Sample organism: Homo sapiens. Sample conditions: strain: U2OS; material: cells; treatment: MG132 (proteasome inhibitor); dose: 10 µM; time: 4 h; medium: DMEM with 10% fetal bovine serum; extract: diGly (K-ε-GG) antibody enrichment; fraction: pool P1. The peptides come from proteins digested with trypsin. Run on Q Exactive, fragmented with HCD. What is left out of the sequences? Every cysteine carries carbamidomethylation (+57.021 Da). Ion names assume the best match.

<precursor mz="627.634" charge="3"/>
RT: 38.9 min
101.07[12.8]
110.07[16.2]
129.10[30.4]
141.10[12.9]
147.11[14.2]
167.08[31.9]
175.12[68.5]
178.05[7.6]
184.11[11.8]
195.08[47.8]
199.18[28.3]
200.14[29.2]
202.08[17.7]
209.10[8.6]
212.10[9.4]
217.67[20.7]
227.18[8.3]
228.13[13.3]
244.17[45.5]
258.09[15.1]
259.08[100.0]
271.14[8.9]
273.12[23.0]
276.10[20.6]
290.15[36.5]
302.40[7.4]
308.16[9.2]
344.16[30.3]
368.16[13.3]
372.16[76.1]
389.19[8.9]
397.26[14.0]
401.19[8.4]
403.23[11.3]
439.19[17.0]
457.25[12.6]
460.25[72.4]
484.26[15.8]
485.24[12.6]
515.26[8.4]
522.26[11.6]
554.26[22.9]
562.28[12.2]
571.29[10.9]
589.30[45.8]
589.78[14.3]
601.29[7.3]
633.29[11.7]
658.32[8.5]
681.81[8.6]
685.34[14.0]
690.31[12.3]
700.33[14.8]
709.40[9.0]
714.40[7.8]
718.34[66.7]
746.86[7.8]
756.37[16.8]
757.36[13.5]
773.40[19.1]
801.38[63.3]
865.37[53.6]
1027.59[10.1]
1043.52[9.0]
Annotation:
| m/z | ion |
|---|---|
| 175.12 | y1 +R |
| 290.15 | y2 +D |
| 403.23 | y3 +I |
| 460.25 | y4 +G |
| 718.34 | y6 +EE |
| 865.37 | y7 +M[+15.9949] |
| 554.26 | y8 2+ +K[+114.0429] |
| 589.78 | y9 2+ +A |
| 690.31 | y11 2+ +SN |
| 746.86 | y12 2+ +I |
| 276.10 | b2 +QM[+15.9949] |
| 389.19 | b3 +L |
| 273.12 | y2-NH3 |
| 700.33 | y6-H2O |
| 801.38 | y7-CH4SO |
| 1043.52 | y8-CH4SO |
| 522.26 | y8-CH4SO 2+ |
| 658.32 | y11-CH4SO 2+ |
| 681.81 | y11-NH3 2+ |
| 212.10 | b2-CH4SO |
| 258.09 | b2-H2O |
| 259.08 | b2-NH3 |
| 372.16 | b3-NH3 |
| 484.26 | b4-H2O |
| 485.24 | b4-NH3 |
| 571.29 | b5-H2O |
| 685.34 | b6-H2O |
| 756.37 | b7-H2O |
| 757.36 | b7-NH3 |
| 101.07 | a1 |
| 199.18 | internal LI-CO |
| 202.08 | internal SN |
| 227.18 | internal LI |
| 515.26 | internal SNAK[+114.0429] |
First choice: QM[+15.9949]LISNAK[+114.0429]M[+15.9949]EEGIDR - 0.99
Chemical formula: C75H129N23O29S2
Explained intensity: 63%
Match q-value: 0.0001
From protein: Tubulin delta chain (TUBD1, Q9UJT1)
Measured neutral mass: 1879.880 Da
Order not fixed by the main ion series: Q1-M2, S5-N6